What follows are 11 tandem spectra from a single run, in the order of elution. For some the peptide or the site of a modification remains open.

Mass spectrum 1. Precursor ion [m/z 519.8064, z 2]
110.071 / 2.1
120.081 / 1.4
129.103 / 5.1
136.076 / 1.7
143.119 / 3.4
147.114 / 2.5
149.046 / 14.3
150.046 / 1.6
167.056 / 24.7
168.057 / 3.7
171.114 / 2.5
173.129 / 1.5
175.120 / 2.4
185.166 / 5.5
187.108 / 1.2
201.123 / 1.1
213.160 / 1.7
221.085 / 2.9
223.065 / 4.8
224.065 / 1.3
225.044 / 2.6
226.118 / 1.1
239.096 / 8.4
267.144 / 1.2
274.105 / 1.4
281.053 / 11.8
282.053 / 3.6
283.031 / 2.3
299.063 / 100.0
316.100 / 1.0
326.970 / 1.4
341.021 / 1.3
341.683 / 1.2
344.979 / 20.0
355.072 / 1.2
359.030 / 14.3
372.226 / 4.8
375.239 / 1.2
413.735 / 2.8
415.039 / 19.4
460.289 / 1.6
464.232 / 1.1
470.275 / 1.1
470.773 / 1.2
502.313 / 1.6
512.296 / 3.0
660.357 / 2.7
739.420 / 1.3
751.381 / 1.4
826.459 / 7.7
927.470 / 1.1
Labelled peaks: 175.120 [y1], 375.239 [y3], 512.296 [y4], 739.420 [y6], 826.459 [y7], 413.735 [y7^2], 470.275 [y8^2], 213.160 [b2], 185.166 [a2], 110.071 [imm. H], 470.773 [y8^2 13C]
Putative peptide: VLSNIHTVR - 0.90
Bonds covered: 6 of 8
Measured neutral mass: 1037.598 Da

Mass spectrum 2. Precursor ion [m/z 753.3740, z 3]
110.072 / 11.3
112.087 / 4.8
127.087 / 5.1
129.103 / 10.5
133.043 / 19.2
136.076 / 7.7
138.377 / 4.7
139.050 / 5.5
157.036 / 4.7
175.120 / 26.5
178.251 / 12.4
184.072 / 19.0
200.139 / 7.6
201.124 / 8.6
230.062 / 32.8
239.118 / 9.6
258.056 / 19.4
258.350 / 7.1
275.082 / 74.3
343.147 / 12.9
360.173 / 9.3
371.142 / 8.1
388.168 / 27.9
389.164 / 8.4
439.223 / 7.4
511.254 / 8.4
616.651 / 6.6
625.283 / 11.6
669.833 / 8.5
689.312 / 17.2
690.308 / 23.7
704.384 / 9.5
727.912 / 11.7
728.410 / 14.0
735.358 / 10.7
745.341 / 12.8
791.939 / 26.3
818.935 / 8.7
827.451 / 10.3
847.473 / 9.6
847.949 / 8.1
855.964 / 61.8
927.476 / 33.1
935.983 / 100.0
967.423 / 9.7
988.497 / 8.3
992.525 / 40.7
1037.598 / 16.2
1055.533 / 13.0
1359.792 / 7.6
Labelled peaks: 175.120 [y1], 1037.598 [y9], 727.912 [y12^2], 791.939 [y13^2], 827.451 [y14^2], 855.964 [y15^2], 935.983 [y16^2], 992.525 [y17^2], 275.082 [b2], 388.168 [b3], 818.935 [y14-NH3^2], 927.476 [y16-NH3^2], 258.056 [b2-NH3], 371.142 [b3-NH3], 133.043 [a1], 360.173 [a3], 239.118 [internal TH], 110.072 [imm. H], 112.087 [imm. R-NH3], 728.410 [y12^2 13C]
Putative peptide: C[Carbamidomethyl]NIC[Carbamidomethyl]GAQFNRPANLKTHTR - 0.90
Bonds covered: 8 of 18
Measured neutral mass: 2257.100 Da

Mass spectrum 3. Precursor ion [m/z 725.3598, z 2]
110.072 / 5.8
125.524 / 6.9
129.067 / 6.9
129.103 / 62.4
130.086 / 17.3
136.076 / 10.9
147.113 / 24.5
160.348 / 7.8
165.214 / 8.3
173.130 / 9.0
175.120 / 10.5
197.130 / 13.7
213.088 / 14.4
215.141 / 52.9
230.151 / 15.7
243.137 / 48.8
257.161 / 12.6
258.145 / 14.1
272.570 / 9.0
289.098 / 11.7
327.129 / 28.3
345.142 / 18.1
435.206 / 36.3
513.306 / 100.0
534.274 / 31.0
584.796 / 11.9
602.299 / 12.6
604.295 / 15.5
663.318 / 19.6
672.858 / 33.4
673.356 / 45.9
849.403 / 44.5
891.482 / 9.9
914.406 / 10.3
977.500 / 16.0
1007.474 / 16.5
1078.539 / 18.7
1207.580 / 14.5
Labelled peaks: 147.113 [y1], 435.206 [y3], 534.274 [y4], 663.318 [y5], 849.403 [y6], 977.500 [y7], 1078.539 [y8], 1207.580 [y9], 604.295 [y9^2], 243.137 [b2], 129.103 [y1-H2O], 130.086 [y1-NH3], 257.161 [y2-H2O], 258.145 [y2-NH3], 215.141 [a2], 230.151 [internal TK], 289.098 [internal C[Carbamidomethyl]Q]
Putative peptide: LEETKWEVC[Carbamidomethyl]QK - 0.90
Bonds covered: 8 of 10
Measured neutral mass: 1448.705 Da

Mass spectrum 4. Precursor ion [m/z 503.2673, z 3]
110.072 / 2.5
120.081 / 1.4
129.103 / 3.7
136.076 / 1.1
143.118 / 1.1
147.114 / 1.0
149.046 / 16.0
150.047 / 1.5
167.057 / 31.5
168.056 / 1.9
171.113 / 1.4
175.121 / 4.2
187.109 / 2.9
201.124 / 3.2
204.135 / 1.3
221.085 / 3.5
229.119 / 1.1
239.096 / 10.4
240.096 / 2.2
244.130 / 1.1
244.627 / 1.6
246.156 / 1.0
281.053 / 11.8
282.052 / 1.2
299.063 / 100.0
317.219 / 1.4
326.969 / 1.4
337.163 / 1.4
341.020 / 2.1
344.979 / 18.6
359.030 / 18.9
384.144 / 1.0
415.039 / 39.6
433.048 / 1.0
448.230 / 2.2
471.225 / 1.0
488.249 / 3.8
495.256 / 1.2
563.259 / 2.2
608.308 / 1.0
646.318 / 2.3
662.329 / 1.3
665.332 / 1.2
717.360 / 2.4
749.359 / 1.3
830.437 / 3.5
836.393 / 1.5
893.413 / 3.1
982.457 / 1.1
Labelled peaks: 175.121 [y1], 488.249 [y4], 244.627 [y4^2], 646.318 [y6], 717.360 [y7], 830.437 [y8], 229.119 [b2], 471.225 [y4-NH3], 201.124 [a2], 110.072 [imm. H]
Putative peptide: VEAQHILASAPTDR - 0.90
Bonds covered: 6 of 13
Measured neutral mass: 1506.780 Da

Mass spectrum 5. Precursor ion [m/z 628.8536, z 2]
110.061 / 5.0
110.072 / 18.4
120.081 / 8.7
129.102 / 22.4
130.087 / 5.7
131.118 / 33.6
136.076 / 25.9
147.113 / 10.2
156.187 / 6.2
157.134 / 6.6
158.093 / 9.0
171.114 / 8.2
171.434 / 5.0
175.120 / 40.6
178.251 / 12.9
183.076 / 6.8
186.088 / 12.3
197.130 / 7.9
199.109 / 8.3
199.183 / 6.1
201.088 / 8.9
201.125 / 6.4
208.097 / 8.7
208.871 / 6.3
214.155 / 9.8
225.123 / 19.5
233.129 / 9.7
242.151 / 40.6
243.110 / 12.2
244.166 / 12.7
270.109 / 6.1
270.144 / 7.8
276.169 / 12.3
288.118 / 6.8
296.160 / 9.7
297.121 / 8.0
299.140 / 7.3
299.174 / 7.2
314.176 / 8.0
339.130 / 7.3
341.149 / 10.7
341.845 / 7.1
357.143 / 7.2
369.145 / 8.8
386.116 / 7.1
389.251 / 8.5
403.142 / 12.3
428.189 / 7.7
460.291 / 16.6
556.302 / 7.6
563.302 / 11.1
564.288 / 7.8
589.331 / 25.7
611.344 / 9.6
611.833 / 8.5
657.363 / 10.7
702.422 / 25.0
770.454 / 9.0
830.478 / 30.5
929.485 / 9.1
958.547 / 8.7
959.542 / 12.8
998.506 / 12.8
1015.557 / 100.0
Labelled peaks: 175.120 [y1], 276.169 [y2], 389.251 [y3], 460.291 [y4], 589.331 [y5], 702.422 [y6], 830.478 [y7], 958.547 [y8], 1015.557 [y9], 242.151 [b2], 299.174 [b3], 158.093 [y1-NH3], 563.302 [y10-H2O^2], 225.123 [b2-NH3], 214.155 [a2], 183.076 [internal EA-H2O], 186.088 [internal QG], 201.088 [internal EA]
Putative peptide: LQGQQLEALTR - 0.99
Bonds covered: 9 of 10
Measured neutral mass: 1255.693 Da

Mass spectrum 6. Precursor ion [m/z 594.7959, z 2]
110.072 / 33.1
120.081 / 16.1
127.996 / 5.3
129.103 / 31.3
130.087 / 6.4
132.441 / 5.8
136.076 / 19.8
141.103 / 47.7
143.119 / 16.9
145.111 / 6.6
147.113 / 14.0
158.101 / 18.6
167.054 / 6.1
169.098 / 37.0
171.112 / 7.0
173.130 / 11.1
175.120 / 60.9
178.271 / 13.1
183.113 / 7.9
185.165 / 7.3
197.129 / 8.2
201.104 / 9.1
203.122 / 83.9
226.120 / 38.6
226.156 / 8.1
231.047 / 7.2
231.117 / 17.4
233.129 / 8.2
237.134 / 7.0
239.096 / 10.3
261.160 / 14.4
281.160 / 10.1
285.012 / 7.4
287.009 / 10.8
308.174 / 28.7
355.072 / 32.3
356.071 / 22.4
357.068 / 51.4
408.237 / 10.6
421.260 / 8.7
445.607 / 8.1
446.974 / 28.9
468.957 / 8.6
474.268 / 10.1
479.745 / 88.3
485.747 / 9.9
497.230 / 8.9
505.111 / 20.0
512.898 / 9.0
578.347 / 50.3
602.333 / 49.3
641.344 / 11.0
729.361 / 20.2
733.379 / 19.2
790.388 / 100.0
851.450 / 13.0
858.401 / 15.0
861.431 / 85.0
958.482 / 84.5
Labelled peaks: 175.120 [y1], 474.268 [y4], 602.333 [y6], 733.379 [y7], 790.388 [y8], 861.431 [y9], 958.482 [y10], 479.745 [y10^2], 231.117 [b2], 203.122 [a2], 141.103 [internal PA-CO], 143.119 [internal GL-CO], 169.098 [internal PA], 171.112 [internal GL], 197.129 [internal VP], 226.120 [internal PAG]
Putative peptide: MVPAGMGAGLER - 0.99
Bonds covered: 7 of 11
Measured neutral mass: 1187.577 Da

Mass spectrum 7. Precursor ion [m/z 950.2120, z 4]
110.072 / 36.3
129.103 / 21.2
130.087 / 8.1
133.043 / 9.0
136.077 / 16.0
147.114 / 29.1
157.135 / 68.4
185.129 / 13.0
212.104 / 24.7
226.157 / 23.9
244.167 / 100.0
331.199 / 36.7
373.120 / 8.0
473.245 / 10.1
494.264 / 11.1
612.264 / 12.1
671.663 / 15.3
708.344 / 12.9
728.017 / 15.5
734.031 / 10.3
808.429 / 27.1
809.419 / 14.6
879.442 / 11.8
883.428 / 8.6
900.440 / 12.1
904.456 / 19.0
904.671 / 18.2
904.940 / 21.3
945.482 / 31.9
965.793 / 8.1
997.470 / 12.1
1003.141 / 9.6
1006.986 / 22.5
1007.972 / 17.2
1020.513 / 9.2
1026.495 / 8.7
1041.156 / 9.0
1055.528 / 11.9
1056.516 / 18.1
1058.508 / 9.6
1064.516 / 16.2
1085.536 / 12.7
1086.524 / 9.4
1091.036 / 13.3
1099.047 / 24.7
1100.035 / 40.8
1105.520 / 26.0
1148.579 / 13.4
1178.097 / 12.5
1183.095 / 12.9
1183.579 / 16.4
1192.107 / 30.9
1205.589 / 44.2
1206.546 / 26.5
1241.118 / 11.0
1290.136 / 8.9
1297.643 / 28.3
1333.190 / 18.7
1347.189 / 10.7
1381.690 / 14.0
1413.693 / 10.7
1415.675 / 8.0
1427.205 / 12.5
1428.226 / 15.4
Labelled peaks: 147.114 [y1], 244.167 [y2], 331.199 [y3], 494.264 [y4], 808.429 [y7], 945.482 [y8], 473.245 [y8^2], 1105.520 [y9], 1415.675 [y12], 708.344 [y12^2], 185.129 [b2], 1099.047 [b20^2], 1148.579 [b21^2], 1192.107 [b22^2], 1297.643 [b24^2], 1347.189 [b25^2], 1427.205 [b26^2], 1026.495 [b28^3], 1064.516 [b29^3], 129.103 [y1-H2O], 130.087 [y1-NH3], 226.157 [y2-H2O], 1091.036 [y19-NH3^2], 1183.095 [b22-H2O^2], 1183.579 [b22-NH3^2], 157.135 [a2], 212.104 [internal PN], 373.120 [internal PC[Carbamidomethyl]D], 110.072 [imm. H], 133.043 [imm. C(cam)], 136.077 [imm. Y]
Putative peptide: ALPC[Carbamidomethyl]DSARPVPGEYSRPTLEVSPNVC[Carbamidomethyl]HSNIYSPK - 0.90
Bonds covered: 14 of 33
Measured neutral mass: 3796.819 Da

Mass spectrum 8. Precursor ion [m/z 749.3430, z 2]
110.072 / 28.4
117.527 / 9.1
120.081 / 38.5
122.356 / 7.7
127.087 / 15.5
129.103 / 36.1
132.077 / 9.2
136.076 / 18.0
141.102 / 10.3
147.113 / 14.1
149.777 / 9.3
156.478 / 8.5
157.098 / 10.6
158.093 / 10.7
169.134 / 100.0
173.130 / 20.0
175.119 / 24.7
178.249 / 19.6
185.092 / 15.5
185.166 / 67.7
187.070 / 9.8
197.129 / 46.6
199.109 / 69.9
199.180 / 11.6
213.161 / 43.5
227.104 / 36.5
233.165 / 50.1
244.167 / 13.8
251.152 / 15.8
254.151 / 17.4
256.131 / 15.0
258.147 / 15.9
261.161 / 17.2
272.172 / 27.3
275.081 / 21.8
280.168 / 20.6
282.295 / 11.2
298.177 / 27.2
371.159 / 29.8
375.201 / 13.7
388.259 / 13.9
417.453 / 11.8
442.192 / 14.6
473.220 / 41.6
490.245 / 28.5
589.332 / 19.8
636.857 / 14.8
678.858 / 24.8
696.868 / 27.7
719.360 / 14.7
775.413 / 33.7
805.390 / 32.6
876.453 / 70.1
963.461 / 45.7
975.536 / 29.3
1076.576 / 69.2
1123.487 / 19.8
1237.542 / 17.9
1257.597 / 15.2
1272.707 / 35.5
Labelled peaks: 147.113 [y1], 805.390 [y7], 1237.542 [y11], 261.161 [b2], 375.201 [b3], 1123.487 [b10], 129.103 [y1-H2O], 233.165 [a2], 120.081 [imm. F]
Putative peptide: FINM[Oxidation]NGLMADPMK - 0.70; or FINMNGLM[Oxidation]ADPMK - 0.10; or FINMNGLMADPM[Oxidation]K - 0.05
The doubt is over which residue is modified.
Measured neutral mass: 1496.671 Da

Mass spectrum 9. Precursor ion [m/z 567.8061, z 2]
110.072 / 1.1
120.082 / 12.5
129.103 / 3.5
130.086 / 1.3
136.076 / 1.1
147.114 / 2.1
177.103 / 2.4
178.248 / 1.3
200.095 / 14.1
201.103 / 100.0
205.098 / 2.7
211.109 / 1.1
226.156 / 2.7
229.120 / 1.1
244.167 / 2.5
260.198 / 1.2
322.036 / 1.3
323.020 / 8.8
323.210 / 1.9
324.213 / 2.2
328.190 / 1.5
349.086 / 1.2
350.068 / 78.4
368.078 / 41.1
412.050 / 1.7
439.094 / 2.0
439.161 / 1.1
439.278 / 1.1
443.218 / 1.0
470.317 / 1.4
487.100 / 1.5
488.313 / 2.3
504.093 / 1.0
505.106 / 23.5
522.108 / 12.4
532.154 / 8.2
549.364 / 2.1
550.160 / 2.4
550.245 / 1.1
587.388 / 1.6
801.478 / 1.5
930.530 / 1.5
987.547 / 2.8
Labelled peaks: 147.114 [y1], 260.198 [y2], 488.313 [y4], 587.388 [y5], 801.478 [y7], 930.530 [y8], 987.547 [y9], 205.098 [b2], 129.103 [y1-H2O], 130.086 [y1-NH3], 177.103 [a2], 120.082 [imm. F]
Putative peptide: FGEDVVEVIK - 0.90
Bonds covered: 7 of 9
Measured neutral mass: 1133.598 Da

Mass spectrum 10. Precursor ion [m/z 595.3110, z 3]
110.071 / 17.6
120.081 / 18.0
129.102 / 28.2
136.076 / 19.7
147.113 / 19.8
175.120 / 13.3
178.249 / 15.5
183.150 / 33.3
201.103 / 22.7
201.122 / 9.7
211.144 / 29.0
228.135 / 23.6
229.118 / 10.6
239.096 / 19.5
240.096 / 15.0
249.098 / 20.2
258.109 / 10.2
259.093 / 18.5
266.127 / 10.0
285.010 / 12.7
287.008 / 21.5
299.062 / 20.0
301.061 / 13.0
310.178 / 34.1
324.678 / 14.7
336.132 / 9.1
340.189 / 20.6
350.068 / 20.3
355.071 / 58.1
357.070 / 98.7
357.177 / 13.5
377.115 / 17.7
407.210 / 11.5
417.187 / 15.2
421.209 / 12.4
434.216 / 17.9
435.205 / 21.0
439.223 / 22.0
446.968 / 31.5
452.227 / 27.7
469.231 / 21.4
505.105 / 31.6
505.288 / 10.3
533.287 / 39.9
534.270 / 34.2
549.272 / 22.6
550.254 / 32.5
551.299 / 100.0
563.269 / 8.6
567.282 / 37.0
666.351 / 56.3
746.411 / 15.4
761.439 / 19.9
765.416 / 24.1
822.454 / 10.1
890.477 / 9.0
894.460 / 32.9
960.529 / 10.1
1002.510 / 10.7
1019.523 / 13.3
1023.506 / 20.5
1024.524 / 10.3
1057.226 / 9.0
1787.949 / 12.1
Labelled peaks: 147.113 [y1], 310.178 [y2], 439.223 [y3], 567.282 [y4], 666.351 [y5], 765.416 [y6], 894.460 [y7], 1023.506 [y8], 266.127 [b2], 452.227 [b4], 551.299 [b5], 324.678 [b6^2], 761.439 [b7], 890.477 [b8], 1019.523 [b9], 129.102 [y1-H2O], 421.209 [y3-H2O], 549.272 [y4-H2O], 550.254 [y4-NH3], 249.098 [b2-NH3], 336.132 [b3-NH3], 434.216 [b4-H2O], 435.205 [b4-NH3], 533.287 [b5-H2O], 534.270 [b5-NH3], 1002.510 [b9-NH3], 183.150 [internal PL-CO], 201.122 [internal EV-CO], 211.144 [internal PL], 228.135 [internal VQ], 229.118 [internal EV], 258.109 [internal QE], 259.093 [internal EE], 340.189 [internal PLE], 357.177 [internal VQE], 469.231 [internal PLEE], 110.071 [imm. H], 136.076 [imm. Y]
Putative peptide: QHSVVPLEEVVQEYK - 0.99
Bonds covered: 12 of 14
Measured neutral mass: 1782.911 Da

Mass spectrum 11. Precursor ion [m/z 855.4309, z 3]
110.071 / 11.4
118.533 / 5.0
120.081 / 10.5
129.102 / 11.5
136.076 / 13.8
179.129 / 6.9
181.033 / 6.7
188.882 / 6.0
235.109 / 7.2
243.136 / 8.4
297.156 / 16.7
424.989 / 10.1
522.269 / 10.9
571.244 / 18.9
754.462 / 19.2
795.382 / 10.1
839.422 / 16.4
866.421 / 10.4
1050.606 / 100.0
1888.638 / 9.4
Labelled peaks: 754.462 [y6], 1050.606 [y9], 243.136 [b2], 522.269 [b5], 795.382 [b7], 866.421 [b8], 571.244 [b10^2], 297.156 [internal PAQ], 110.071 [imm. H]
Putative peptide: IEAAHC[Carbamidomethyl]LAC[Carbamidomethyl]DM[Oxidation]LIPAQPQLLQR - 0.90
Bonds covered: 7 of 21
Measured neutral mass: 2563.271 Da

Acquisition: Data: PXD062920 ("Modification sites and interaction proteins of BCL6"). Species sampled: Homo sapiens. The study maps post-translational modification sites of the transcriptional repressor BCL6 and identifies its interacting proteins. BCL6 immunocomplexes were separated by gel, and the BCL6 band was excised and analysed by mass spectrometry. Sample conditions: material: BCL6 immunocomplex gel band; extract: BCL6 immunoprecipitation, in-gel trypsin digest; treatment: bait: BCL6. The enzyme used for digestion was trypsin. The instrument in this experiment was Orbitrap Fusion Lumos; ions were fragmented by HCD.